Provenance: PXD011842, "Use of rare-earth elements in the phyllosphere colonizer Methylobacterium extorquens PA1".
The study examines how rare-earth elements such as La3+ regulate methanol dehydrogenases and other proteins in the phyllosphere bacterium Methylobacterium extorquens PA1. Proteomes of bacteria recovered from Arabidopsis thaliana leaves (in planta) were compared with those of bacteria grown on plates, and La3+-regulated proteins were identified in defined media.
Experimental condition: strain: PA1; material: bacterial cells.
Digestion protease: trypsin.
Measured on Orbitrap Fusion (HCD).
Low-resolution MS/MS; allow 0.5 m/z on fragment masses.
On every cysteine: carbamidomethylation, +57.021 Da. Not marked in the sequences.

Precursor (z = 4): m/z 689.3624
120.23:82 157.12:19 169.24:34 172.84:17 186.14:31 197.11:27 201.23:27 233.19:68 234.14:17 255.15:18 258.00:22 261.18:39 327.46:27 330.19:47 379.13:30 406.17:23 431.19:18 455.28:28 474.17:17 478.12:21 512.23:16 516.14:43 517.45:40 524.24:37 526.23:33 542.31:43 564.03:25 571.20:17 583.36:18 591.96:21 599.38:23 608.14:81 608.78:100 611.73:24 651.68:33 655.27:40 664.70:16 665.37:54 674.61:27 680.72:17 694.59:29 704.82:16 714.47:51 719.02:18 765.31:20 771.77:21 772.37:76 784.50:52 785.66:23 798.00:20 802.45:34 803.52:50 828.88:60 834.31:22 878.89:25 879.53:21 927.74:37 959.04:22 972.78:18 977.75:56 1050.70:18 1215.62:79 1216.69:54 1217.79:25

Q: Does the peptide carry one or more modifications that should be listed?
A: The answer is no.

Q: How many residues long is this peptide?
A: It contains 24 residues.

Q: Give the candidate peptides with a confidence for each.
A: LFSPPLFPVTLDVLPCSFAHHGFR
Assignment confidence: 99%

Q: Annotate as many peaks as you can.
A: y3 +GFR (379.13), y4 +H (516.14), y5^2+ +H (327.46), y10 (1215.62), y12^2+ +VL (714.47), y13^2+ +D (771.77), y14^2+ +L (828.88), y15^2+ +T (878.89), y17^3+ +PV (651.68), y18^2+ +F (1050.70), b2 +LF (261.18), b5 +SPP (542.31), b7 +LF (802.45), y1-18 (157.12), b3-18 (330.19), a2 (233.19), b6 or b12-18^2+ (655.27), b12^2+ or y11^2+ (664.70), immonium F (120.23), y10 isotope (1216.69)

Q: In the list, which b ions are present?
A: b2, b5 and b7.